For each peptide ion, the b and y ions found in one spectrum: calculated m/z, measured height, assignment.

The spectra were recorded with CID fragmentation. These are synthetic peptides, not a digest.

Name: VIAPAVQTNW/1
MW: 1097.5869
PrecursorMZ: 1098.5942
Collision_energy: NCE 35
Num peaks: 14
319.140 5 y2
381.250 4 b4
420.188 11 y3
452.287 27 b5
548.246 86 y4
551.355 78 b6
647.315 54 y5
679.414 129 b7
718.352 5 y6
780.461 122 b8
815.405 999 y7
886.442 618 y8
894.504 195 b9
999.526 5 y9

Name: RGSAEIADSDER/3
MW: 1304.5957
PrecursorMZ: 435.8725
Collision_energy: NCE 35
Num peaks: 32
151.085 1 b3++
175.119 10 y1
186.603 1 b4++
210.098 1 y3++
214.130 1 b2
251.124 16 b5++
253.614 15 y4++
301.162 3 b3
304.162 51 y2
307.666 198 b6++
311.127 115 y5++
343.185 999 b7++
346.646 291 y6++
372.199 42 b4
400.698 155 b8++
403.188 148 y7++
419.188 93 y3
444.215 118 b9++
467.709 4 y8++
501.242 408 b5
503.228 10 y9++
506.221 180 y4
546.744 2 y10++
566.249 13 b11++
575.255 1 y11++
614.326 522 b6
621.247 624 y5
685.363 71 b7
692.285 183 y6
800.390 12 b8
805.369 9 y7
1002.449 1 b10

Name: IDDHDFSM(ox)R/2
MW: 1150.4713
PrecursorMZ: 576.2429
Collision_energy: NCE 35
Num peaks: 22
175.119 14 y1
229.118 19 b2
241.106 3 b4++
322.154 15 y2
336.145 3 y5++
344.145 20 b3
404.674 309 y6++
409.186 75 y3
415.669 5 b7++
462.187 999 y7++
481.204 98 b4
489.187 6 b8++
519.701 305 y8++
556.255 246 y4
596.231 158 b5
671.282 277 y5
743.299 78 b6
808.341 67 y6
830.332 15 b7
923.368 59 y7
977.367 19 b8
1038.395 28 y8

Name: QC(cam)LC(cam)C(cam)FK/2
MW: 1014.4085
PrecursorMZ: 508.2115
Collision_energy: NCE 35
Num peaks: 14
147.113 36 y1
289.096 62 b2
294.181 194 y2
307.625 3 y4++
364.167 84 y5++
402.181 143 b3
444.182 26 y6++
454.212 747 y3
562.211 44 b4
614.242 999 y4
722.242 10 b5
727.327 398 y5
869.310 30 b6
887.357 18 y6

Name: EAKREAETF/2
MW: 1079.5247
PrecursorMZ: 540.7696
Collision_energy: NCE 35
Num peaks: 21
166.086 74 y1
201.087 22 b2
267.134 314 y2
307.666 10 b5++
329.182 13 b3
343.185 13 b6++
396.177 47 y3
407.706 73 b7++
440.730 999 y7++
458.230 452 b8++
467.214 338 y4
476.248 876 y8++
485.283 81 b4
596.256 73 y5
614.326 55 b5
685.363 95 b6
752.357 132 y6
814.405 322 b7
880.452 55 y7
915.453 51 b8
951.489 12 y8